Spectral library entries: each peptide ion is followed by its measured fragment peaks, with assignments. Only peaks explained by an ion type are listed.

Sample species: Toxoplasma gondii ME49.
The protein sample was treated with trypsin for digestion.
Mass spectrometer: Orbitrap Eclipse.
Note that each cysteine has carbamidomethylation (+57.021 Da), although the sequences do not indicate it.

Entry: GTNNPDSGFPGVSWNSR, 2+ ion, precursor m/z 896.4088
[229.093,4%][NN internal] [300.117,4%][PDS internal] [370.136,5%][b4-NH3] [376.195,8%][y3] [562.270,6%][y4] [649.305,20%][y5] [703.328,6%][y13 2+] [805.398,8%][y7] [873.339,5%][b9-NH3] [887.409,5%][p-H2O 2+]
[890.369,4%][b9] [902.448,100%][y8] [1049.511,13%][y9] [1106.540,27%][y10] [1193.571,23%][y11] [1308.592,12%][y12] [1405.651,50%][y13]
Estimated probability: 0.99

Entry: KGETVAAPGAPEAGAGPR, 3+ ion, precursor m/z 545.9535
[155.081,12%][PG internal] [173.128,10%][TV-CO internal] [175.119,14%][y1] [199.107,19%][PE-CO internal] [201.123,8%][TV internal] [226.118,13%][APG internal] [227.102,23%][PE internal] [298.140,8%][b3-NH3] [329.192,9%][y3] [368.693,6%][y8-H2O 2+]
[377.696,68%][y8 2+] [400.230,6%][y4] [457.251,34%][y5] [490.250,7%][y11 2+] [528.288,60%][y6] [586.319,14%][b6] [754.383,100%][y8] [811.429,43%][b9] [854.469,7%][a10] [882.459,54%][b10]
Estimated probability: 0.99

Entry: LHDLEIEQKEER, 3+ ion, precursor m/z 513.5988
[102.054,24%][immonium E] [110.071,64%][immonium H] [175.119,43%][y1] [201.123,56%][DL-CO internal] [223.156,43%][a2] [229.118,36%][DL internal] [251.150,87%][b2] [253.094,34%][HD internal] [304.162,60%][y2] [336.179,29%][y5-H2O 2+]
[336.672,43%][y5-NH3 2+] [358.162,34%][DLE internal] [366.178,44%][b3] [433.205,59%][y3] [466.249,25%][y7 2+] [475.906,64%][y11 3+] [476.239,100%][y11 3+ M+1] [495.221,42%][HDLE internal] [530.767,18%][y8 2+] [561.301,60%][y4]
[587.310,27%][y9 2+] [608.306,74%][b5] [636.312,18%][y10-NH3 2+] [644.825,47%][y10 2+] [645.326,51%][y10 2+ M+1] [672.334,27%][y5-NH3] [689.359,66%][y5] [800.392,18%][y6-H2O] [818.402,74%][y6] [931.487,41%][y7]
[1060.530,35%][y8]
Estimated probability: 0.99